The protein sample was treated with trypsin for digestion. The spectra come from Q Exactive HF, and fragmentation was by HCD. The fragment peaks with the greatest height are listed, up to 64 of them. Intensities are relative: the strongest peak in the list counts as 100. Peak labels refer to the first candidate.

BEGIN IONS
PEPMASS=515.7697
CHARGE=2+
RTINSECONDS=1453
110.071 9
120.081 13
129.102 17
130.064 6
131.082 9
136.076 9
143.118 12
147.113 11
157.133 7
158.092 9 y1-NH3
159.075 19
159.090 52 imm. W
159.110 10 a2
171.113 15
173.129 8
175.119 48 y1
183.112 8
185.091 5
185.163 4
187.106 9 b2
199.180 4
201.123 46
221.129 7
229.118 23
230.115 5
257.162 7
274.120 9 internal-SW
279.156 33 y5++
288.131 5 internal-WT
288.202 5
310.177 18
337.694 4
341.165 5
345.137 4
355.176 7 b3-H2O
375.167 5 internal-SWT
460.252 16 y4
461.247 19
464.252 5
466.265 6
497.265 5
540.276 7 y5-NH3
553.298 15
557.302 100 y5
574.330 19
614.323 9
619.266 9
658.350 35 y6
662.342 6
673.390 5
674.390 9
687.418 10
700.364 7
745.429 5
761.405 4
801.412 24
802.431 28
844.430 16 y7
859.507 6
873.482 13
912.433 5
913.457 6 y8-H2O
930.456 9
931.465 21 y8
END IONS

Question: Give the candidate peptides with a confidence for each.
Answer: VSWTPPTSR
Certainty: 99%
Probable co-eluting peptide: VETFSGVYK, charge 2, m/z 515.26; its peaks: y1 147.113, b2 229.118, y2 310.177, y4 466.265, y5 553.298, y6 700.364, y7 801.412, y8 930.456